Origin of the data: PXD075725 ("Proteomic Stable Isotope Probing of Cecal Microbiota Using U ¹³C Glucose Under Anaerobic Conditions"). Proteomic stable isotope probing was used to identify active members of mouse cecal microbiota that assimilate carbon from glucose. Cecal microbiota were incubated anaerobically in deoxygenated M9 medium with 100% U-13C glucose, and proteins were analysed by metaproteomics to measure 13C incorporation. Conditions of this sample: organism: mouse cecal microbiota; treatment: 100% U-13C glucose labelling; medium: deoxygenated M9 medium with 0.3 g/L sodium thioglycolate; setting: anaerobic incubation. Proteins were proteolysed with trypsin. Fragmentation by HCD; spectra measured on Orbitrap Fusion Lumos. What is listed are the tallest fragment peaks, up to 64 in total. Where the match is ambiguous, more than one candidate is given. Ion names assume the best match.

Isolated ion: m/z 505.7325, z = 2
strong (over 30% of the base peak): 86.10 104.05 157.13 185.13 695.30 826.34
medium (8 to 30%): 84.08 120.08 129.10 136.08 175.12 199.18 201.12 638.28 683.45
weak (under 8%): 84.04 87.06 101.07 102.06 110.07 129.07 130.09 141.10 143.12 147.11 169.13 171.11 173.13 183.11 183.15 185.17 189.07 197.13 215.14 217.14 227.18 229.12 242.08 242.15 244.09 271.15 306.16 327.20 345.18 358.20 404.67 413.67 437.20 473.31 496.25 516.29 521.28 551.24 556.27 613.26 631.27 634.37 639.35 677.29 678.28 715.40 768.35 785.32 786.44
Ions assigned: 175.12 is y1 +R, 306.16 is y2 +M, 437.20 is y3 +M, 551.24 is y4 +N, 638.28 is y5 +S, 695.30 is y6 +G, 826.34 is y7 +M, 413.67 is y7++, 185.13 is b2 +AL, 677.29 is y6-H2O, 678.28 is y6-NH3, 404.67 is y7-H2O++, 157.13 is a2, 189.07 is internal MG, 86.10 is imm. L/I, 87.06 is imm. N, 104.05 is imm. M
Plausible peptides: {"ALMGSNMMR": "99%"}
Modifications: none
Precursor mass error: -0.3 ppm
Intensity explained: 61%
Backbone bonds with an ion: 7 of 8
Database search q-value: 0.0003
Neutral mass: 1009.450 Da
Residues whose order the peaks leave open: A1-L2